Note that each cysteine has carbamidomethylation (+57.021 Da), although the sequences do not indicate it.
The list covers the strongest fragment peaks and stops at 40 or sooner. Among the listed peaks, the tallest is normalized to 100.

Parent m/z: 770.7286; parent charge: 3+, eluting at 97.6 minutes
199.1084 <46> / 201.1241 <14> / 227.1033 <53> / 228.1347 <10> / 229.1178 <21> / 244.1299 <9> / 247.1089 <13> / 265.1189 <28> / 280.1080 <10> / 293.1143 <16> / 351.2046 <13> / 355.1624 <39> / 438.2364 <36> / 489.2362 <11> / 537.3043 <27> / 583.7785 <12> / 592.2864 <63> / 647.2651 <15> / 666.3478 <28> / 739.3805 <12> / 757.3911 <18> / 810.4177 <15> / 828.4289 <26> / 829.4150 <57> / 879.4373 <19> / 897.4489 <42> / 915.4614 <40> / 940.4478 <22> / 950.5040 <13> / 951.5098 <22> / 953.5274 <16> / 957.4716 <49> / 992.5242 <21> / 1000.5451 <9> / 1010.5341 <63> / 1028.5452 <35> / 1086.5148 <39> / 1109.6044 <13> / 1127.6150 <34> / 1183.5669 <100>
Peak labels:
y3 +GFK: 351.2046
y4 +S: 438.2364
y5 +V: 537.3043
y6 +E: 666.3478
y7 +Y: 829.4150
y8 +Q: 957.4716
y9 +E: 1086.5148
y10 +P: 1183.5669
y10^2+: 592.2864
b2 +EY: 293.1143
b6: 757.3911
b7 +A: 828.4289
b8 +S: 915.4614
b9 +L: 1028.5452
b10 +V: 1127.6150
y8-17: 940.4478
y10-17^2+: 583.7785
b4-18: 489.2362
b6-18: 739.3805
b7-18: 810.4177
b8-18: 897.4489
b9-18: 1010.5341
b10-18: 1109.6044
a2: 265.1189
a9: 1000.5451
PE-28 internal: 199.1084
SL internal: 201.1241
PE internal: 227.1033
EV internal: 229.1178
VSG internal: 244.1299
PEQ internal: 355.1624
PEQYE internal: 647.2651
Top candidate: EYLTLHASLVPEQYEVSGFK
Confidence: 0.99
Backbone bonds with an ion: 13 of 19 | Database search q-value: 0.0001 | Protein's organism: Bombyx mori | Measured neutral mass: 2309.164 Da | Order not shown by the fragments: E1-Y2, L3-H6, G18-K20

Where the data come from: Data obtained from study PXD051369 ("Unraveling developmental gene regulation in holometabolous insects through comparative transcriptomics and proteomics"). Sample origin: Bombyx mori. Conditions of this sample: material: whole animal; time: pupa, day 3 post-pupation; stage: pupa. enzyme=trypsin. Instrument and fragmentation method: Orbitrap Exploris 480, HCD.